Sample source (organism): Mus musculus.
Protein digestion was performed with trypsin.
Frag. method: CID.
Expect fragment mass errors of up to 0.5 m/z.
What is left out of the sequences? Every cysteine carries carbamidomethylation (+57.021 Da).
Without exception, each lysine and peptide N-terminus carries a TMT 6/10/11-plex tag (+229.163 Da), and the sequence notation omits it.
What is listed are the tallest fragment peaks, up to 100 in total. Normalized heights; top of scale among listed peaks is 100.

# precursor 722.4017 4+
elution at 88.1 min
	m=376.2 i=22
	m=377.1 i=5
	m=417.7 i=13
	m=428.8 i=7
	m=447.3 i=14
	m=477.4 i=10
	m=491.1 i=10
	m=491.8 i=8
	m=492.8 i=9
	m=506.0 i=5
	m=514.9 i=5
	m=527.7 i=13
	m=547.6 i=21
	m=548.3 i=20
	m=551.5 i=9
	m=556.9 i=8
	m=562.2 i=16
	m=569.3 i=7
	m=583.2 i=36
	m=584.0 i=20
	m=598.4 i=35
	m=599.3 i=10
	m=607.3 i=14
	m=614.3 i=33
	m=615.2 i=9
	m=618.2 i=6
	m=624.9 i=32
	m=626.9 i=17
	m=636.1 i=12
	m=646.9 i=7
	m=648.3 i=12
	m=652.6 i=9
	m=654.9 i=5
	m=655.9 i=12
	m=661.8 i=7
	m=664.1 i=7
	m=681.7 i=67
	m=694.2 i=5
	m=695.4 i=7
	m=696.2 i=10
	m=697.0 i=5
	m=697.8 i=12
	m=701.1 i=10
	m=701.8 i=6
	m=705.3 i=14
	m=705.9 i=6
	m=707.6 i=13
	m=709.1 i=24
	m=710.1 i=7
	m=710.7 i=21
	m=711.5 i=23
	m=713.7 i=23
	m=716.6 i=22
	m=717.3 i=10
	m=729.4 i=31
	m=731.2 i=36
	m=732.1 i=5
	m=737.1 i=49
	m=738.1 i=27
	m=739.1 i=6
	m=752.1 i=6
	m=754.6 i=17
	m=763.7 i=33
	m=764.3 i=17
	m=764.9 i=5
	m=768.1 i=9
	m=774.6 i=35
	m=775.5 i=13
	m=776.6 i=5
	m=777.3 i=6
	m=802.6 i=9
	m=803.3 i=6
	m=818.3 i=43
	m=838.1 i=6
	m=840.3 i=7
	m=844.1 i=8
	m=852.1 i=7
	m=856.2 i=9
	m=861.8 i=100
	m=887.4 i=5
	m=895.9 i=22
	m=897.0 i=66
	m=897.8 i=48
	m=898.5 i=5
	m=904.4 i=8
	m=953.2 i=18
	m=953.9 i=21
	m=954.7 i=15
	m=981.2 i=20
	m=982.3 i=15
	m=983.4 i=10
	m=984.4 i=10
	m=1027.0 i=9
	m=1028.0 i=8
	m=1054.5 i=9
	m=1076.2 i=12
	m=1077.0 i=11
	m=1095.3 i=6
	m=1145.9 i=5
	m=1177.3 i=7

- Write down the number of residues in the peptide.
  It contains 25 residues.

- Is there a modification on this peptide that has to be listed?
  Nope.

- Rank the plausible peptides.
  #1 FDSSAPFIASSSVLFRPIHPVGGLR (prob. 99%)

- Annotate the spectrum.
  598.4 → y6 or y17+++
624.9 → y11++
681.7 → y12++
713.7 → b12++
717.3 → y7-H2O or y20+++
731.2 → y13++
737.1 → b5
738.1 → b5 isotope
763.7 → b13++ or b19+++
774.6 → y14++
818.3 → y15++
861.8 → y16++
897.0 → y17++
981.2 → b7
982.3 → b7 isotope
1027.0 → y19++

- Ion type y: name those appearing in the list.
  y11, y12, y13, y14, y15, y16, y17 and y19.